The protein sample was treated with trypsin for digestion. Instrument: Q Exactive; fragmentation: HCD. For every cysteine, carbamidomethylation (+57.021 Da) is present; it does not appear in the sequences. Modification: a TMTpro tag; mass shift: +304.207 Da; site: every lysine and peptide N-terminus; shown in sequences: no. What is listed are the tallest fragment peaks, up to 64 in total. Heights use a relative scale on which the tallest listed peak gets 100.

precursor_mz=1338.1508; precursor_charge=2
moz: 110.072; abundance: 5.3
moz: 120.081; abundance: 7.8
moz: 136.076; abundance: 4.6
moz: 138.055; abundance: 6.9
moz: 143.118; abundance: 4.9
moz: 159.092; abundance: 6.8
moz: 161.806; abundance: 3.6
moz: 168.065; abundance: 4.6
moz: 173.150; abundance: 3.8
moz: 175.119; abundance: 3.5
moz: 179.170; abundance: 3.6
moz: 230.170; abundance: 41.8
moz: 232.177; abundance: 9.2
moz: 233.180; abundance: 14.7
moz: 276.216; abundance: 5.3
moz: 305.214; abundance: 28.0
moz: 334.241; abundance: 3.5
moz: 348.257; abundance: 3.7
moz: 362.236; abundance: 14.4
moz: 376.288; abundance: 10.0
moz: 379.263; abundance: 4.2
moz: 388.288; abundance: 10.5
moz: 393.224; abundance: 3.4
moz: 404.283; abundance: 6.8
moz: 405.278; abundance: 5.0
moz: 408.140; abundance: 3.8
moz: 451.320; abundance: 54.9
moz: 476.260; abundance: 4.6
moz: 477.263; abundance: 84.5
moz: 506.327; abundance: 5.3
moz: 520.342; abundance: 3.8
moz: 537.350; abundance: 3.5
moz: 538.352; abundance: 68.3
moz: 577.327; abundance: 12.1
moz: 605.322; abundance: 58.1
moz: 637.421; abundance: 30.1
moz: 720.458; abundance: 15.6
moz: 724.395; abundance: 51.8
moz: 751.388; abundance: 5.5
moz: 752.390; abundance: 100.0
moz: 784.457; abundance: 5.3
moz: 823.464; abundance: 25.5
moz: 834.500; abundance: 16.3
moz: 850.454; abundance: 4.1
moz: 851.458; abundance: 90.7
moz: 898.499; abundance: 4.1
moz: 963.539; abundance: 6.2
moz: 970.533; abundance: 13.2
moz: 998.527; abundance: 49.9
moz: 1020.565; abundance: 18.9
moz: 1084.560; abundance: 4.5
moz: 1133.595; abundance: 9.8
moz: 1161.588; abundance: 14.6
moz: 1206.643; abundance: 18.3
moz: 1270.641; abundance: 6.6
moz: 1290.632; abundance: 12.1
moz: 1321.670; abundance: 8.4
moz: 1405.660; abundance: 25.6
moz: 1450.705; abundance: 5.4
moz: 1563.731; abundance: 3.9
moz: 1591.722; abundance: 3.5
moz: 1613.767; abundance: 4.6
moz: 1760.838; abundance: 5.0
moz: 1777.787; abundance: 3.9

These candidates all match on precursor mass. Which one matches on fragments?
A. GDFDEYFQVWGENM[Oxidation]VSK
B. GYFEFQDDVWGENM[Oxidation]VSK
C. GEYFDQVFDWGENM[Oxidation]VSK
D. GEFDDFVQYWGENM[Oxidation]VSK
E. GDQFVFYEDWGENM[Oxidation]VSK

E. Matched fragment ions of the b and y series: 12 for A, 11 for B, 12 for C, 11 for D and 17 for E.

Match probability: 0.99
Annotation:
* 120.081 = imm F
* 136.076 = imm Y
* 159.092 = imm W
* 305.214 = tag ion
* 334.241 = a1+
* 362.236 = b1+
* 408.140 = int(YED)
* 451.320 = y1+
* 477.263 = b2+
* 520.342 = y2-H2O+
* 538.352 = y2+
* 577.327 = a3+
* 605.322 = b3+
* 637.421 = y3+
* 720.458 = y4-CH4SO+
* 724.395 = a4+
* 752.390 = b4+
* 784.457 = y4+
* 823.464 = a5+
* 834.500 = y5-CH4SO+
* 851.458 = b5+
* 898.499 = y5+
* 963.539 = y6-CH4SO+
* 970.533 = a6+
* 998.527 = b6+
* 1020.565 = y7-CH4SO+
* 1084.560 = y7+
* 1133.595 = a7+
* 1161.588 = b7+
* 1206.643 = y8-CH4SO+
* 1270.641 = y8+
* 1290.632 = b8+
* 1321.670 = y9-CH4SO+
* 1405.660 = b9+
* 1450.705 = y10-CH4SO+
* 1613.767 = y11-CH4SO+
* 1760.838 = y12-CH4SO+
* 1777.787 = b12+